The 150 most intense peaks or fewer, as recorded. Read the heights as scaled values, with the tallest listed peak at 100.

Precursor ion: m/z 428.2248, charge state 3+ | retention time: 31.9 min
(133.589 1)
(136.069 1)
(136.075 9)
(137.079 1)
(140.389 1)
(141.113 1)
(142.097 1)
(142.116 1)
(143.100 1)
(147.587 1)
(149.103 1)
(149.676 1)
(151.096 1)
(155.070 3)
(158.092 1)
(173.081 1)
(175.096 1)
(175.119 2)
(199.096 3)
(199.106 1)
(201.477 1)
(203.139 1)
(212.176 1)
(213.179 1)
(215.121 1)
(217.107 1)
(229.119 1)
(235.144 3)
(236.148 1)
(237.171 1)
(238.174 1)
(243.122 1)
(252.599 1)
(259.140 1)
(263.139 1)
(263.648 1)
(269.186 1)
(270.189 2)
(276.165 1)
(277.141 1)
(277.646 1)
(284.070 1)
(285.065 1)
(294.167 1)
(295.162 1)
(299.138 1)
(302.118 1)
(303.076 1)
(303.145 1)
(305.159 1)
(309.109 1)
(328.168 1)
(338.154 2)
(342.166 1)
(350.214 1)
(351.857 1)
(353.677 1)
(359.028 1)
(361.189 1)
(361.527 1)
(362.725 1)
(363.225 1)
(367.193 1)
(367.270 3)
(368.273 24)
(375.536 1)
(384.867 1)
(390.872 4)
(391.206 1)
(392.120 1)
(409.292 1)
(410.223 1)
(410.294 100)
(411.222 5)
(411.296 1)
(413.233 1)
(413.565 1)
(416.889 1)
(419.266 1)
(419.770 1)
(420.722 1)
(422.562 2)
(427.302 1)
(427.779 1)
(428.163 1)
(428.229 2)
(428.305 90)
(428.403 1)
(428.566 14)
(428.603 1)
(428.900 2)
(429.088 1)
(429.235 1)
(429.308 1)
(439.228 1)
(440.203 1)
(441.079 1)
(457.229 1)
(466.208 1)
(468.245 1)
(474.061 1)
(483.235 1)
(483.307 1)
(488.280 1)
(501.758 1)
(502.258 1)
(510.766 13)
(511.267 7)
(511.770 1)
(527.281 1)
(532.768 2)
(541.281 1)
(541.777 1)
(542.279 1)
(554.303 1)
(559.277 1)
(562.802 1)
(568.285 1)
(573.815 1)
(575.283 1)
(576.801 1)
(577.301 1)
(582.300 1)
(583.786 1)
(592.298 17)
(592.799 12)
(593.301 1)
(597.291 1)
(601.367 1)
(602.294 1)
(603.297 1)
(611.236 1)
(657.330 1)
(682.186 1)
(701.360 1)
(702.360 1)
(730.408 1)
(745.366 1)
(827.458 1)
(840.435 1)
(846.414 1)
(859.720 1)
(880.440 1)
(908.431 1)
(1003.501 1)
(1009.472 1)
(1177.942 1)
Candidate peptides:
- VYYRVYYTR | 0.99
Calculated monoisotopic mass: 1281.6506 Da | Explained intensity: 19% | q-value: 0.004 | Species: Homo sapiens | Measured neutral mass: 1281.653 Da | Order taken from the database: Y3-R4
Ions assigned: 592.298 -> y8++ | 510.766 -> y7++ | 592.799 -> y8++ isotope | 136.075 -> immonium Y | 511.267 -> y7++ isotope | 235.144 -> a2 | 175.119 -> y1 | 701.360 -> y5 | 593.301 -> y8++ 2nd isotope | 840.435 -> y6-NH3 | 439.228 -> y3 | 602.294 -> y4 | 511.770 -> y7++ 2nd isotope | 137.079 -> immonium Y isotope | 263.139 -> b2 | 259.140 -> y2-NH3 | 582.300 -> b4 | 1003.501 -> y7-NH3 | 702.360 -> y5 isotope | 483.235 -> int(YYR) | 583.786 -> y8-NH3++ | 603.297 -> y4 isotope | 502.258 -> y7-NH3++ | 158.092 -> y1-NH3 | 236.148 -> a2 isotope | 276.165 -> y2 | 420.722 -> y6-NH3++ | 501.758 -> y7-H2O++

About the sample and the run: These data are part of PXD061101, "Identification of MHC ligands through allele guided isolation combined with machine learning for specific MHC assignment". The sample derives from Homo sapiens. Sample details: strain: LP-1; material: cell line MHC class I immunopeptides; extract: sequential acetonitrile elution (mix). The peptides went into the measurement without being digested by a protease. Recorded with HCD fragmentation (instrument: Q Exactive).